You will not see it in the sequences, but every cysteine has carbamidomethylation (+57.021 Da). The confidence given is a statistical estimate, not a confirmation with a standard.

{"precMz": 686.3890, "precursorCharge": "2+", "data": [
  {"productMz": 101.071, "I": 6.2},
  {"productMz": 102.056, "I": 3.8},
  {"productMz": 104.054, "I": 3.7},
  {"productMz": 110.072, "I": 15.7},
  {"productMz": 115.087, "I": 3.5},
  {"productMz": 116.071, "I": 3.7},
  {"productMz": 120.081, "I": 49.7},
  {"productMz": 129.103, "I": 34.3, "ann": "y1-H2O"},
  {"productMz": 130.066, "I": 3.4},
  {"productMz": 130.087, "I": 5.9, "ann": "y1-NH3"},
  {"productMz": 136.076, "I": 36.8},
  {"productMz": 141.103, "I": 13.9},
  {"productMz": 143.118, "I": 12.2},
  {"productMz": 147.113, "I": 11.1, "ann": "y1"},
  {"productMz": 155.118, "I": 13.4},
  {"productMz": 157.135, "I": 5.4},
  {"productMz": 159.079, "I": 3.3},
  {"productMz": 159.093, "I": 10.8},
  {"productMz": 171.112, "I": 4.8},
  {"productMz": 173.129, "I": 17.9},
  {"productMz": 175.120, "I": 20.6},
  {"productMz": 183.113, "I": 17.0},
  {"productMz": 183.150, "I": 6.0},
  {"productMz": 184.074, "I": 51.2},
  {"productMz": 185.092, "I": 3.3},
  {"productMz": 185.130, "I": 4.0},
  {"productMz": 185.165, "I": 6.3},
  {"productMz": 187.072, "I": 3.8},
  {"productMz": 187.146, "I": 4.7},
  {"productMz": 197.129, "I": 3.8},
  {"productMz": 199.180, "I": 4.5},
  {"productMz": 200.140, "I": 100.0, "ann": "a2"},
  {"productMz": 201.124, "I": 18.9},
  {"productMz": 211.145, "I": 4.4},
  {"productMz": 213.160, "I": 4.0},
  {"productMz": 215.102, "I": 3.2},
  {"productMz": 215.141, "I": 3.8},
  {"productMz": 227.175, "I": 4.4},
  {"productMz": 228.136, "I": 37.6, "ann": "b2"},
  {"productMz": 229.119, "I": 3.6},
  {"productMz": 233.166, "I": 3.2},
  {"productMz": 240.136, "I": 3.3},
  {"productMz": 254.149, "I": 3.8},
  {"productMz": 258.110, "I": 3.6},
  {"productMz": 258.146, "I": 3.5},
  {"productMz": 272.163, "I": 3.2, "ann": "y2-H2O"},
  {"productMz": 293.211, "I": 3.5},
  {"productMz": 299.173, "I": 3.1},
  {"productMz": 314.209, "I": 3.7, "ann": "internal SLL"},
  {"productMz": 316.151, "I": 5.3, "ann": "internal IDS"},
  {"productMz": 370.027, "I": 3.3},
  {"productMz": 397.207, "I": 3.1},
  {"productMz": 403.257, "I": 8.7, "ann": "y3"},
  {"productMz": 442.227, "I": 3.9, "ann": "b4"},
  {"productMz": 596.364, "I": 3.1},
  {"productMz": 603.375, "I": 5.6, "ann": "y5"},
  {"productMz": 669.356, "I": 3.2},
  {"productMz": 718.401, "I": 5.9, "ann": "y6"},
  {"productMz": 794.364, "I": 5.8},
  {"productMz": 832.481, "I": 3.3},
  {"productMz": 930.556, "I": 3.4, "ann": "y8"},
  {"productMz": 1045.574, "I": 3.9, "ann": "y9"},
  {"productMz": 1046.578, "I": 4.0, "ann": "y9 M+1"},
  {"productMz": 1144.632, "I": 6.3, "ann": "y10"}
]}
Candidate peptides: {"NIVDVIDSLLE[+14.0157]K": "85%"}
Molecular formula: C61H106N14O21 | Precursor error: -1.6 ppm | Cleavages seen: 7 of 11 | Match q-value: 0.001 | Protein's organism: Neurospora crassa | Measured neutral mass: 1370.763 Da | Order taken from the database: N1-I2, V5-I6, S8-L9, L10-E11

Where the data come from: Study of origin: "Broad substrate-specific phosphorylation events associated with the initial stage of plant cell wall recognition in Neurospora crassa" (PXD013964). The sample derives from Neurospora crassa. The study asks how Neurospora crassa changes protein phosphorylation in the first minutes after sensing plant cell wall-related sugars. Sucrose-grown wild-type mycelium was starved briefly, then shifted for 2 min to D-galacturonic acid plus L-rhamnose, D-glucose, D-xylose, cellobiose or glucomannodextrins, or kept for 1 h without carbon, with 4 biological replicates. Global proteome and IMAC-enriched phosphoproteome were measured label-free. Sample details: strain: FGSC 2489; genotype: wild type; medium: Vogel's salts, pre-grown on 2% sucrose; treatment: cellobiose; dose: 0.5%; time: 2 minute. The digest was prepared with trypsin. The mass spectrometer was Q Exactive.